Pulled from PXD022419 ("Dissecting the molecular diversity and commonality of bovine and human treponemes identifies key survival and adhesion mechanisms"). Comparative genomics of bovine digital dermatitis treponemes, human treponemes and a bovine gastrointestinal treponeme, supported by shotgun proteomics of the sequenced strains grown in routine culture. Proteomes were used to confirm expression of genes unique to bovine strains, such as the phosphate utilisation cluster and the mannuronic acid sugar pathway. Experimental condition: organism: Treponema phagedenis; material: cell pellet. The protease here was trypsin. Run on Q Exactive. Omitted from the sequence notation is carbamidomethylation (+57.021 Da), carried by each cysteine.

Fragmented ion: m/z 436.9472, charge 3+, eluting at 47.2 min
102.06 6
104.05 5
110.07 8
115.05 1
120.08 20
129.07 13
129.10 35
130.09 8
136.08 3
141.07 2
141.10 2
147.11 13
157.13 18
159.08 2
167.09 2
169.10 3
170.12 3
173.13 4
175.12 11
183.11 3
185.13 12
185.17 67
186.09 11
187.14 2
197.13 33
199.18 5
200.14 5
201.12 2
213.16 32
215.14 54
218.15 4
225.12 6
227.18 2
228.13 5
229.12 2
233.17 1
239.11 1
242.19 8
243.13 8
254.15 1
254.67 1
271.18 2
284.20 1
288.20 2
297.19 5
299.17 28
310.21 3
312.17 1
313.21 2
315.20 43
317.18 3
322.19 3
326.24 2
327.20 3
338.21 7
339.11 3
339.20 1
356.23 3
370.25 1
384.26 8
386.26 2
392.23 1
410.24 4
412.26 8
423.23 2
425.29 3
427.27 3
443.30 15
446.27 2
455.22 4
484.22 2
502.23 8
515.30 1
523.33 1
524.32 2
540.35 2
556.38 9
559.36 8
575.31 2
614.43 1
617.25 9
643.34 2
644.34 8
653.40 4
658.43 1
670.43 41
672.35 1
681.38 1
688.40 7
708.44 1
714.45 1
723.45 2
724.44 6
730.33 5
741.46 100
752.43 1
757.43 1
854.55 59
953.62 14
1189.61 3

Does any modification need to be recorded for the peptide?
No reportable modification.

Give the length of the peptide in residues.
It contains 12 residues.

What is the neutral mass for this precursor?
Neutral mass: 1307.820 Da; formula: (m/z − 1.00728) × 3.

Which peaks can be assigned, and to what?
a1 = 102.06, y1-H2O = 129.10, y1-NH3 = 130.09, int PA-CO = 141.10, y1 = 147.11, int LA-CO = 157.13, int PA = 169.10, int LA = 185.13, int IV-CO = 185.17, int AN = 186.09, int II-CO = 199.18, y2-H2O = 200.14, y2-NH3 = 201.12, int IV = 213.16, a2 = 215.14, y2 = 218.15, b2-H2O = 225.12, int II = 227.18, int NL = 228.13, int LK = 242.19, b2 = 243.13, int VLA = 284.20, y3-H2O = 297.19, int LAN = 299.17, y3 = 315.20, int IIV = 326.24, y6-NH3^2+ = 327.20, b3-H2O = 338.21, int NLK = 356.23, int LANL = 412.26, y4-H2O = 425.29, int ANLK = 427.27, y4 = 443.30, y5 = 556.38, y6-NH3 = 653.40, y6 = 670.43, y7-NH3 = 724.44, y7 = 741.46, y8 = 854.55, y9 = 953.62

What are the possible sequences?
EIIVLANLKPAK
Confidence: confident, 99%
Could also be: none close